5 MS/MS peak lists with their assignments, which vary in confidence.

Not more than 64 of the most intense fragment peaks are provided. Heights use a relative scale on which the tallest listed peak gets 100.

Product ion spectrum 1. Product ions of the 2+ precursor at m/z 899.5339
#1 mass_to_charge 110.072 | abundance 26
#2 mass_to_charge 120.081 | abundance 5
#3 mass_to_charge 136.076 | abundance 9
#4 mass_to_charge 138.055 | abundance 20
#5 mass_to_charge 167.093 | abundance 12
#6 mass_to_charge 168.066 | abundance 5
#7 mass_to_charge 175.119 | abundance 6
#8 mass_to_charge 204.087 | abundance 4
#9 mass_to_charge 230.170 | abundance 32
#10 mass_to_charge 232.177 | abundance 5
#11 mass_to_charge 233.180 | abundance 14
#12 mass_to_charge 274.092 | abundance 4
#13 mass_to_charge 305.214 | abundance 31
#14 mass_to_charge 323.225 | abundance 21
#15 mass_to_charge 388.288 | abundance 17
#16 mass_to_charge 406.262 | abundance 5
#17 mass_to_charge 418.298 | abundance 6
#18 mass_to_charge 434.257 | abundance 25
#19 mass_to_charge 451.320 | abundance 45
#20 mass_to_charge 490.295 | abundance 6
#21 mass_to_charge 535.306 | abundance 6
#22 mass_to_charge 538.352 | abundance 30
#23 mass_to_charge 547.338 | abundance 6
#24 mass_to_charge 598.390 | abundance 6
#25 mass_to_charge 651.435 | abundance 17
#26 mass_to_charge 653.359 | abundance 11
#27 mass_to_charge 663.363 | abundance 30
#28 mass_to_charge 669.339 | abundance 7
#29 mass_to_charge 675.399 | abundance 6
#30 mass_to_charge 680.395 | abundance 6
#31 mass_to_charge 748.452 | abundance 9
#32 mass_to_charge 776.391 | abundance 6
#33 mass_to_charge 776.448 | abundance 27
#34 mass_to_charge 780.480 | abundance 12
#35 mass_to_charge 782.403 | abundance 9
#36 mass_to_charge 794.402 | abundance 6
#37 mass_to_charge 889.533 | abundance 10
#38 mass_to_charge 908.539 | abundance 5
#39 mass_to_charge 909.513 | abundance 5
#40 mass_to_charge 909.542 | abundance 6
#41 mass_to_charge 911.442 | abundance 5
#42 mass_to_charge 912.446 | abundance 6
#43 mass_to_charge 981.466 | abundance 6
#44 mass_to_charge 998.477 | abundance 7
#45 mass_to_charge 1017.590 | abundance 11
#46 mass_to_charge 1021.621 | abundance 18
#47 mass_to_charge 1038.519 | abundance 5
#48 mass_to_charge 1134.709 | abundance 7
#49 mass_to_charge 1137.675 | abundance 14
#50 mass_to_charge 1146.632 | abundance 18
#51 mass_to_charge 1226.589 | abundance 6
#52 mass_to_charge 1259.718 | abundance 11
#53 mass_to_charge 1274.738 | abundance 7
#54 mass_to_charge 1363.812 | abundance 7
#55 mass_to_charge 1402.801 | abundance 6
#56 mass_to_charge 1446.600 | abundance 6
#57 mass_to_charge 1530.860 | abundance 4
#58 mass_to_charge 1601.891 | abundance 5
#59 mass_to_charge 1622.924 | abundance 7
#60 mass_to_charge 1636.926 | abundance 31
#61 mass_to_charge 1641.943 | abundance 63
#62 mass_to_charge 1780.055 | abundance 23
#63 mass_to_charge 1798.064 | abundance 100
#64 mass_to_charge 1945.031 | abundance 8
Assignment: [+304.2071]-ETQILQELSK[+304.2071] with an M+1 precursor
Match confidence: 99%
Peak annotations: 305.214 intact tag, 406.262 a1, 434.257 b1, 451.320 y1, 535.306 b2, 538.352 y2, 651.435 y3, 663.363 b3, 748.452 a4, 776.448 b4, 780.480 y4, 889.533 b5, 908.539 y5, 909.542 y5 M+1, 1017.590 b6, 1021.621 y6, 1134.709 y7, 1146.632 b7, 1259.718 b8, 1363.812 y9

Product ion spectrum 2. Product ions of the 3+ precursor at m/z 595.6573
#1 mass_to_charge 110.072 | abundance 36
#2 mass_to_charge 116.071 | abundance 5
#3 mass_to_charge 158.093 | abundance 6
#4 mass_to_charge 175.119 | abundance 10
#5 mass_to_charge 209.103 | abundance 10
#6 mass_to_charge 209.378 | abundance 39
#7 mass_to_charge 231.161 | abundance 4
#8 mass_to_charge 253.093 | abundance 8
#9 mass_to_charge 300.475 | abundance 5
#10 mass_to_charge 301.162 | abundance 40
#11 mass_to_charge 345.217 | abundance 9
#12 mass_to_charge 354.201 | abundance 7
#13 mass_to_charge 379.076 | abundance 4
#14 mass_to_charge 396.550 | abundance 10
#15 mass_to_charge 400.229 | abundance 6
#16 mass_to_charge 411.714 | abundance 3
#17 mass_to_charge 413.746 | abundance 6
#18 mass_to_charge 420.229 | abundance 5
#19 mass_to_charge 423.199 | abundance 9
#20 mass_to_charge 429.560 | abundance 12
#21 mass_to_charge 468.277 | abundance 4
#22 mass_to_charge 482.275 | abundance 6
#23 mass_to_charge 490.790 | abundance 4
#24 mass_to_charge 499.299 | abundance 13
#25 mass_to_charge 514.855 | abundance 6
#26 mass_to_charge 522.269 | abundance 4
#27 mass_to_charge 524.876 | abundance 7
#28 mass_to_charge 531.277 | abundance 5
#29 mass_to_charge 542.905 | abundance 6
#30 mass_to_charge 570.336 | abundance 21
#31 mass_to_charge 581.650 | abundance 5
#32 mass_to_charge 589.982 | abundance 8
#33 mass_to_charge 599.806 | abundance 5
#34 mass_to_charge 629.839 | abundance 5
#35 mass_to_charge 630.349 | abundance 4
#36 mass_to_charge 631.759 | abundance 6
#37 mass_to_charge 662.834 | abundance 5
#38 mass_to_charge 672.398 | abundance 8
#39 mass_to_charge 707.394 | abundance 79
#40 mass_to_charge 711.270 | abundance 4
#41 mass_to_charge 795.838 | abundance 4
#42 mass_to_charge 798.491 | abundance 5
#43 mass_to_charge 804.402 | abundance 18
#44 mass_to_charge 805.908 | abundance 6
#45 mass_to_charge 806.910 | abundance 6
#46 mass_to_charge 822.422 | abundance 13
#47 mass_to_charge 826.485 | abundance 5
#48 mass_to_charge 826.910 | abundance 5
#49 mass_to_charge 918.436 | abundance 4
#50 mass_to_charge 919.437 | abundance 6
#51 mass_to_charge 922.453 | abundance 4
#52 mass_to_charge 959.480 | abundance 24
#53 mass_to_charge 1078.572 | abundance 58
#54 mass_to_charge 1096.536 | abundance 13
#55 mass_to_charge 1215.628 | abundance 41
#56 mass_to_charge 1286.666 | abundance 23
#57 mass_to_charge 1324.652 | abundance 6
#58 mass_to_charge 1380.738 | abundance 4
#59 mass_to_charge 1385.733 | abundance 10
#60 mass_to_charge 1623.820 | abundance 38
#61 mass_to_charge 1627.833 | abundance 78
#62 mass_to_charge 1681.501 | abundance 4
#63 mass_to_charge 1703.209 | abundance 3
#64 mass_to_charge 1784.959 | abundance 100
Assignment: [+304.2071]-RVEHHDHAVVS[-18.0106]GR
Match confidence: 90%
Peak annotations: 110.072 imm(H), 158.093 y1-NH3, 175.119 y1, 209.103 internal HA, 231.161 b1++, 253.093 internal HD, 301.162 y3, 345.217 b3++, 354.201 y7++, 400.229 y4, 411.714 y8++, 413.746 b4++, 423.199 internal DHAV, 482.275 b5++, 499.299 y5, 531.277 b6-NH3++, 570.336 y6, 589.982 precursor-NH3+++, 599.806 b7-NH3++, 662.834 y12++, 672.398 b3-NH3, 707.394 y7, 798.491 a4, 822.422 y8, 826.485 b4, 959.480 y9, 1078.572 b6, 1096.536 y10, 1215.628 b7, 1286.666 b8, 1324.652 y12, 1385.733 b9, 1784.959 precursor

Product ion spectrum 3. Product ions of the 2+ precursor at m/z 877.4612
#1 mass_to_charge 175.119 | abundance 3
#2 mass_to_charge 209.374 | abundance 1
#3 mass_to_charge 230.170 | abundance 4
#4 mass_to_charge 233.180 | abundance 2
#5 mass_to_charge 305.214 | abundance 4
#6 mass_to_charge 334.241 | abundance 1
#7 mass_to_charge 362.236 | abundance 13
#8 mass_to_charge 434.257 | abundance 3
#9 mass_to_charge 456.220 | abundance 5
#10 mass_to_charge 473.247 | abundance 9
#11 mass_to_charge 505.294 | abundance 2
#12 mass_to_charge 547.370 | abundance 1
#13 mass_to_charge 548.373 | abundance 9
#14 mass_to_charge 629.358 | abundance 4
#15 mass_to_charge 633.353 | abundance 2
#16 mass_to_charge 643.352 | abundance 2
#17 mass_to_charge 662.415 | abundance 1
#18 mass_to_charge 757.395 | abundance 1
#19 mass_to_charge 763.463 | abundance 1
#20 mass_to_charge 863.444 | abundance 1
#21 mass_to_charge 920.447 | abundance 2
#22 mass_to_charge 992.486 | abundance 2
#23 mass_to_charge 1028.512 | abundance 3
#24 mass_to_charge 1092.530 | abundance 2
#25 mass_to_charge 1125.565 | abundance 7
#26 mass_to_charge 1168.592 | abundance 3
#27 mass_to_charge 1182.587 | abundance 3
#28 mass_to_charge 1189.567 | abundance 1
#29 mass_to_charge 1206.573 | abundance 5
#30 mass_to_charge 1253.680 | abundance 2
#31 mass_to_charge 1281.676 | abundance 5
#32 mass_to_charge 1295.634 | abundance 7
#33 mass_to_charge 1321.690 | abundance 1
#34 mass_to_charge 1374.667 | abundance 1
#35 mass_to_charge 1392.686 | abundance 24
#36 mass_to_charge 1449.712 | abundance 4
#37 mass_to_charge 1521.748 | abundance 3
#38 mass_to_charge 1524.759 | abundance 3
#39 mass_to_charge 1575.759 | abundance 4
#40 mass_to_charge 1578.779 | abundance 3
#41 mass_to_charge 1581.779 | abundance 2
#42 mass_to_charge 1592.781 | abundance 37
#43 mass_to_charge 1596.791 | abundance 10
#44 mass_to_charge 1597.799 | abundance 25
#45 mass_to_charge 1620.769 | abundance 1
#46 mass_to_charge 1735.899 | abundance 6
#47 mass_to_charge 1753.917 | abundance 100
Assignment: [+304.2071]-GPP[+15.9949]GPP[+15.9949]GTNGIP[+15.9949]GQR
Match confidence: 75%
Peak annotations: 175.119 y1, 305.214 intact tag, 334.241 a1, 362.236 b1, 456.220 y4-NH3, 473.247 y4, 629.358 b4, 643.352 y6, 757.395 y7, 1028.512 y10, 1125.565 y11, 1168.592 b10, 1182.587 y12, 1253.680 a11, 1281.676 b11, 1295.634 y13, 1374.667 y14-H2O, 1392.686 y14, 1753.917 precursor

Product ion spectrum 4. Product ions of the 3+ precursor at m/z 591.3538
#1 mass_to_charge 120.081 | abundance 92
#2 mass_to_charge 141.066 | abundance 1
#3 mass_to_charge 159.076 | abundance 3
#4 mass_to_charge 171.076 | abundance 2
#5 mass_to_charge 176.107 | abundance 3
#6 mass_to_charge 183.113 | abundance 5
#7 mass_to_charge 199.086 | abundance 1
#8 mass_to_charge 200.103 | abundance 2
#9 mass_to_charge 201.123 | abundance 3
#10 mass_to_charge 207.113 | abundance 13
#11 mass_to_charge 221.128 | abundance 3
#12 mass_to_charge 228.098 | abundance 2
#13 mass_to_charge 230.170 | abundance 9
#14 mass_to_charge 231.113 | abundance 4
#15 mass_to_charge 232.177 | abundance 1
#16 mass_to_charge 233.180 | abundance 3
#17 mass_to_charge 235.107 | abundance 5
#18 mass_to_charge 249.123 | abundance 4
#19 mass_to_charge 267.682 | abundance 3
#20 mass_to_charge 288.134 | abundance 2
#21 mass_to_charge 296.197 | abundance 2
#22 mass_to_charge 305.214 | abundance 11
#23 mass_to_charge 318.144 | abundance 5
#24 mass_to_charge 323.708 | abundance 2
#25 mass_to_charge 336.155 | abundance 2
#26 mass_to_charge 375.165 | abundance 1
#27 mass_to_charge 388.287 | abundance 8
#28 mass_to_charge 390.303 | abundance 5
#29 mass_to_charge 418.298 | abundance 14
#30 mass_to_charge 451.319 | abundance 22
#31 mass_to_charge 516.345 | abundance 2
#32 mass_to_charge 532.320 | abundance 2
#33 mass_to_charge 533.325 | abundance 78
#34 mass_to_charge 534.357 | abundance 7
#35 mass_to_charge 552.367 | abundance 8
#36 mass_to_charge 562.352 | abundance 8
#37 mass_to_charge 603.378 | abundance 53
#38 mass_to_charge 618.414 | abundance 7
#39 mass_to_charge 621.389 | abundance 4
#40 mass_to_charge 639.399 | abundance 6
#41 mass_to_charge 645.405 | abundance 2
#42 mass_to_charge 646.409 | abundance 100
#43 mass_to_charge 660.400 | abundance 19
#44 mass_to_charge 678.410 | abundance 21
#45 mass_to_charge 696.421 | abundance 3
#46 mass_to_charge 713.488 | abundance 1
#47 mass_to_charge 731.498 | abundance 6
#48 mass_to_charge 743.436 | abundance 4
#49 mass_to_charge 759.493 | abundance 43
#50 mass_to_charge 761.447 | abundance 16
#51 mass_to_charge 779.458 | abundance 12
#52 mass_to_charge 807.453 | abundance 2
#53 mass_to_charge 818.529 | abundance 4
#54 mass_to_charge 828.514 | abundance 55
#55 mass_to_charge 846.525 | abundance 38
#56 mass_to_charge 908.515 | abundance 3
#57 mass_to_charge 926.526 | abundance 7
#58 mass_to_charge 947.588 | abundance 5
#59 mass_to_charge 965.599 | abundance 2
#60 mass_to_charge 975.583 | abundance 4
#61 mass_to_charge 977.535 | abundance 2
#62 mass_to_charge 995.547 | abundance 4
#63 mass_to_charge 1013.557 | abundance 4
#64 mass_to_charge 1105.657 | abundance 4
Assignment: not identified

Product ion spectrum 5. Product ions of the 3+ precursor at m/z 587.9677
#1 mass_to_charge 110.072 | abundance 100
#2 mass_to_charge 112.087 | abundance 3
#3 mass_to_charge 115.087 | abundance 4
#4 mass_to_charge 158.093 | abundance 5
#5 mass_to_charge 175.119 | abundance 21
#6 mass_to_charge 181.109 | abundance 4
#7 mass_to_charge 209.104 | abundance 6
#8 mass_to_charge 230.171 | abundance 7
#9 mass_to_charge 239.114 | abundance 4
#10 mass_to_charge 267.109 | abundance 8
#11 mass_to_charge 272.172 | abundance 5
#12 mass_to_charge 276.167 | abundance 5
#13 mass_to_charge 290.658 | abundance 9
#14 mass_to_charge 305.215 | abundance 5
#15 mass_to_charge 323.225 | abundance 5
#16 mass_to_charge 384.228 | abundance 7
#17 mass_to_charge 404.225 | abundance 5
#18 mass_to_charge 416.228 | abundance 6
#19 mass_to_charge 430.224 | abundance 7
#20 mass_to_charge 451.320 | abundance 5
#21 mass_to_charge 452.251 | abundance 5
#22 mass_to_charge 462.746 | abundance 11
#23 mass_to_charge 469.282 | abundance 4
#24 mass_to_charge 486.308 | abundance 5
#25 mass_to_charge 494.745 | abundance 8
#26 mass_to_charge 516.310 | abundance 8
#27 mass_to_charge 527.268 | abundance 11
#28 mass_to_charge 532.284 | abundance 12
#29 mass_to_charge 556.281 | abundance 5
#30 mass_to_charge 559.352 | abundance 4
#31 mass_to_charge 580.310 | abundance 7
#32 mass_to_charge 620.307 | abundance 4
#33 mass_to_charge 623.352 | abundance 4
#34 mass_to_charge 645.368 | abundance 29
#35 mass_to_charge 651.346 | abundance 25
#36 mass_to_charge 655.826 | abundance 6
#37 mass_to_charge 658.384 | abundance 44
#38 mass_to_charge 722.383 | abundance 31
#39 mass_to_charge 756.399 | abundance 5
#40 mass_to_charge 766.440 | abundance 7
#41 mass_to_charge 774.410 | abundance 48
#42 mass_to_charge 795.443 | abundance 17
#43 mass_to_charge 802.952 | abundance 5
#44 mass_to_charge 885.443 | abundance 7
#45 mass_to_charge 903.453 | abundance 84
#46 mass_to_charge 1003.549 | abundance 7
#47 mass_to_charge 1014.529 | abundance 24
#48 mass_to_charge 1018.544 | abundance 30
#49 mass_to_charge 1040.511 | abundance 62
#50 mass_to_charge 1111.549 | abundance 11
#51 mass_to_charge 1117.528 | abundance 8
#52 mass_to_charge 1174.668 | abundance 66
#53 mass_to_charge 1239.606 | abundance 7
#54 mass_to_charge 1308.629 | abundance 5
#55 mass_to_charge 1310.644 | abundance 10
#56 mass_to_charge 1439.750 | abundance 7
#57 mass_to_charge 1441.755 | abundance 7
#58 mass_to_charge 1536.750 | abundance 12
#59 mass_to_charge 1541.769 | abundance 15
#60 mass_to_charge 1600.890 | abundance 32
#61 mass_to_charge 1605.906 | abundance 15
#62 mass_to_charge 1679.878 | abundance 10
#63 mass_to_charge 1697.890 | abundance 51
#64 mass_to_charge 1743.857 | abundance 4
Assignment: [+304.2071]-M[+15.9949]AGAAHEELQQTR
Match confidence: 99%
Peak annotations: 110.072 imm(H), 112.087 imm(R-NH3), 158.093 y1-NH3, 175.119 y1, 181.109 internal AH-CO, 209.104 internal AH, 239.114 internal HE-CO, 267.109 internal HE, 276.167 y2, 305.215 intact tag, 404.225 y3, 430.224 b6++, 452.251 b1, 494.745 b7++, 516.310 b3-CH4SO, 532.284 y4, 556.281 y9++, 580.310 b3, 620.307 y11++, 623.352 a4, 645.368 y5, 651.346 b4, 655.826 y12++, 658.384 b5-CH4SO, 722.383 b5, 756.399 y6-H2O, 774.410 y6, 795.443 b6-CH4SO, 885.443 y7-H2O, 903.453 y7, 1040.511 y8, 1111.549 y9, 1117.528 b8, 1239.606 y11, 1310.644 y12

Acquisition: Sample: Python bivittatus. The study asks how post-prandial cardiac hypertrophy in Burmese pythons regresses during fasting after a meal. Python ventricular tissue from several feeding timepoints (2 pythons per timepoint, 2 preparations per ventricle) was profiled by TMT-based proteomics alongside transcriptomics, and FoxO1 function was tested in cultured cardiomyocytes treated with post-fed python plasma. Enzymatic digestion was performed using trypsin. The instrument used was Q Exactive HF-X. Fragment peaks have been charge-reduced to 1+ wherever their charge could be determined.